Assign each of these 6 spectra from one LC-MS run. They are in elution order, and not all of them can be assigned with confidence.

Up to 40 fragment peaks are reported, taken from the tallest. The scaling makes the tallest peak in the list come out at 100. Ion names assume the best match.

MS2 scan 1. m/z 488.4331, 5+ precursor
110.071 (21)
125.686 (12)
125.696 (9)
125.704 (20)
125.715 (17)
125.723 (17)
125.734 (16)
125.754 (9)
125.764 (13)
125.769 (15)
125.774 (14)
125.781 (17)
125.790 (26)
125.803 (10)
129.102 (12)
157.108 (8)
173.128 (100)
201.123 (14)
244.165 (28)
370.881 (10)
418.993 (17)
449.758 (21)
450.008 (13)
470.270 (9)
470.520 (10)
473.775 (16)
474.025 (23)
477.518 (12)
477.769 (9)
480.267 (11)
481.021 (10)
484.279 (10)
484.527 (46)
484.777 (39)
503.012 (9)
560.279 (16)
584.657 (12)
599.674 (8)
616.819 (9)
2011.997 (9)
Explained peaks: a2 173.128, y2 244.165, imm H 110.071, y9²⁺ 560.279, b2 201.123, y1-H2O 129.102, y10²⁺ 616.819
Best match: SLGSSHSNSSSSSLTEKDQHHPK selected as M+1
Probability: 0.60
Measured neutral mass: 2437.129 Da (M+1 peak)

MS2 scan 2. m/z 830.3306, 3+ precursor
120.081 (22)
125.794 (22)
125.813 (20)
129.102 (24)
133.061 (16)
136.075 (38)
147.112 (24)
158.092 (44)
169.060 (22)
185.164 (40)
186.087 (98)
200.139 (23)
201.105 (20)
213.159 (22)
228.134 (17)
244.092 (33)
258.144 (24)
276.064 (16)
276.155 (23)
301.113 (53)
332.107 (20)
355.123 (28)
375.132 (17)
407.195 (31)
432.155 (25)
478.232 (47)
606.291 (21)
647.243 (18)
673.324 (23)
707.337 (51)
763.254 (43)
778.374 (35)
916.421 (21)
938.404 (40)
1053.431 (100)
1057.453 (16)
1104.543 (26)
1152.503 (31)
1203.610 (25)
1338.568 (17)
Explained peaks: y9 1053.431, b2 186.087, b3 301.113, y6 707.337, y4 478.232, a2 158.092, b7 763.254, y8 938.404, y7 778.374, internal QD 244.092, y10 1152.503, y3 407.195, b4 432.155, y1-H2O 129.102, y1 147.112, y2-H2O 258.144, y2 276.155, b2-NH3 169.060, y5 606.291, internal SED 332.107, internal DMQ 375.132, y12 1338.568, internal DC[Carbamidomethyl] 276.064
Best match: NADMSEDMQQDAVDC[Carbamidomethyl]ATQAMEK selected as M+1
Probability: 0.90
Modified residues: carbamidomethylation on C15
Elemental formula: C95H154N28O42S4
Cleavages seen: 15 of 21
Protein: Dynein light chain 2, cytoplasmic (DYNLL2, Q96FJ2)
Measured neutral mass: 2487.970 Da (M+1 peak)

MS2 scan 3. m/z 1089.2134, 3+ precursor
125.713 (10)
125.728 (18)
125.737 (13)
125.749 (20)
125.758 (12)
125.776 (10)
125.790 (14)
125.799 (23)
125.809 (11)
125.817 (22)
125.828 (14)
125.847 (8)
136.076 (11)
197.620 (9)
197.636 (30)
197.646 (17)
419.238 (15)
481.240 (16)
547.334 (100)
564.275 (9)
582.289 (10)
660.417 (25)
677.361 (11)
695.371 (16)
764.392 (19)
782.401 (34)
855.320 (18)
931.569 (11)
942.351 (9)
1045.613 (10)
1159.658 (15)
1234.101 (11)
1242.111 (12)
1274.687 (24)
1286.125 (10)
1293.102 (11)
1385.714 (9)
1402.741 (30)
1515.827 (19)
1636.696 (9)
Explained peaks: y4 547.334, b8 782.401, y12 1402.741, y5 660.417, y11 1274.687, b8-H2O 764.392, y13 1515.827, b5 481.240, b7 695.371, y10 1159.658, y22²⁺ 1242.111, b7-H2O 677.361, y8 931.569, b6 582.289, y9 1045.613, b6-H2O 564.275, y12-NH3 1385.714
Best match: PGPTQTLSPNGENNNDIIQDNNGTIIPFRK selected as M+1
Probability: 0.85
Modified residues: none
Elemental formula: C139H222N42O49
Cleavages seen: 12 of 29
Protein: Microtubule-associated protein RP/EB family member 2 (MAPRE2, Q15555)
Measured neutral mass: 3264.618 Da (M+1 peak)

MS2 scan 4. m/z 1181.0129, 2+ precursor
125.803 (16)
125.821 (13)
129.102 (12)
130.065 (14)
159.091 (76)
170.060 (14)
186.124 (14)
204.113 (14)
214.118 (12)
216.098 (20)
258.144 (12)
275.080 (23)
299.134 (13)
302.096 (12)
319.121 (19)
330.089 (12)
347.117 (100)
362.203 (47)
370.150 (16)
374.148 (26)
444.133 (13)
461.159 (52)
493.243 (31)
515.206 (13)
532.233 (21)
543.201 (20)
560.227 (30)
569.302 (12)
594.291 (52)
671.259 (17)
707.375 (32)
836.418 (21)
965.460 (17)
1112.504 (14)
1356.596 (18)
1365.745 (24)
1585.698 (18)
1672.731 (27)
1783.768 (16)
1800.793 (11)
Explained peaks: b2 347.117, imm W 159.091, b3 461.159, y5 594.291, y3 362.203, y6 707.375, y4 493.243, b4 560.227, y14 1672.731, internal C[Carbamidomethyl]NV 374.148, internal C[Carbamidomethyl]N 275.080, a4 532.233, y7 836.418, b4-NH3 543.201, internal QS 216.098, a2 319.121, y11 1356.596, y13 1585.698, b5-NH3 671.259, y8 965.460, y15-NH3 1783.768, internal NV-CO 186.124, b3-NH3 444.133, y2-NH3 258.144, y1-H2O 129.102, internal NV 214.118, y15 1800.793
Best match: WC[Carbamidomethyl]NVQSTQDEFEELTMSQK selected as M+1
Probability: 0.90
Modified residues: carbamidomethylation on C2
Elemental formula: C99H150N26O37S2
Cleavages seen: 12 of 18
Protein: Deoxycytidine kinase (DCK, P27707)
Measured neutral mass: 2360.011 Da (M+1 peak)

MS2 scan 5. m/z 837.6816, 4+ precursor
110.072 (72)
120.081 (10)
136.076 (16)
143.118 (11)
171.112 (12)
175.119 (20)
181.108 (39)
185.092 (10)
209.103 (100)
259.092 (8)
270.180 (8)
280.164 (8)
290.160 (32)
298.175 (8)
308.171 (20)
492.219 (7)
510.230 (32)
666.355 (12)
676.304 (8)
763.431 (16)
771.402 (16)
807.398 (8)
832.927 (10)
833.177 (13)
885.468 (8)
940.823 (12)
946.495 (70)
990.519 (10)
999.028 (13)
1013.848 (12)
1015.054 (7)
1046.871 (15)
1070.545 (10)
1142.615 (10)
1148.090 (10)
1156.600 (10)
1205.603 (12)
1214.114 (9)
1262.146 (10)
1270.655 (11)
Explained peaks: b2 209.103, imm H 110.072, y24³⁺ 946.495, a2 181.108, b5 510.230, b3-H2O 290.160, b3 308.171, y1 175.119, y12²⁺ 763.431, y19³⁺ 771.402, y27³⁺ 1046.871, precursor-NH3⁴⁺ 833.177, y16²⁺ 999.028, y16³⁺ 666.355, y26³⁺ 1013.848, y20-NH3²⁺ 1205.603, internal AV 171.112, y21²⁺ 1270.655, internal AV-CO 143.118, internal PS 185.092, precursor-H2O⁴⁺ 832.927, y28³⁺ 1070.545, y16-NH3²⁺ 990.519, y19-NH3²⁺ 1148.090, y19²⁺ 1156.600, y21-NH3²⁺ 1262.146, y20²⁺ 1214.114, b7-H2O 676.304, b8 807.398, internal PSI 298.175, y14²⁺ 885.468, internal PSI-H2O 280.164, b5-H2O 492.219
Best match: HAVSDPSILDSLDLNEDEREVLINNINRR selected as M+1
Probability: 0.90
Modified residues: none
Elemental formula: C140H232N44O51
Cleavages seen: 11 of 28
Protein: Eukaryotic translation initiation factor 2 subunit 1 (EIF2S1, P05198)
Measured neutral mass: 3346.697 Da (M+1 peak)

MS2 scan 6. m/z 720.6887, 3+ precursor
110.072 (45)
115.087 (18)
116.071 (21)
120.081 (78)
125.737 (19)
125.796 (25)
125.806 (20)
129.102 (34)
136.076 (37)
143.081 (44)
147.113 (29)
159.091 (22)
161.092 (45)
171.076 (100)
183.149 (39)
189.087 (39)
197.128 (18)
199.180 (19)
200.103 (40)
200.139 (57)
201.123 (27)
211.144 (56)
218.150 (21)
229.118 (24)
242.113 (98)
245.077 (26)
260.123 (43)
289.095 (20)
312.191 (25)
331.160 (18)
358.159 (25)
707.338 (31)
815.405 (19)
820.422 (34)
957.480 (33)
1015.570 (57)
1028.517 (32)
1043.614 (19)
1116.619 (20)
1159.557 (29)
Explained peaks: b2-H2O 171.076, b3-H2O 242.113, y2-H2O 200.139, a2 161.092, imm H 110.072, internal AA 143.081, b3 260.123, internal AQ 200.103, b2 189.087, y1-H2O 129.102, y7 820.422, y8 957.480, y9 1028.517, y6 707.338, y1 147.113, y10 1159.557, y2-NH3 201.123, internal DE 245.077, internal LDE 358.159, internal LD 229.118, y2 218.150, y14²⁺ 815.405, internal AA-CO 115.087, b4 331.160
Best match: TSAAAQLDELMAHLTEMQAK selected as M+1
Probability: 0.90
Modified residues: none
Elemental formula: C90H151N25O32S2
Cleavages seen: 11 of 19
Protein: Leupaxin (LPXN, O60711)
Measured neutral mass: 2159.044 Da (M+1 peak)

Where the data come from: The sample originates from Homo sapiens. Conditions of this sample: material: Burkitt lymphoma cells; extract: whole proteome; method: Q Exactive LC-MS/MS. Enzymatic digestion was performed using trypsin. MS2 fragmentation method: HCD.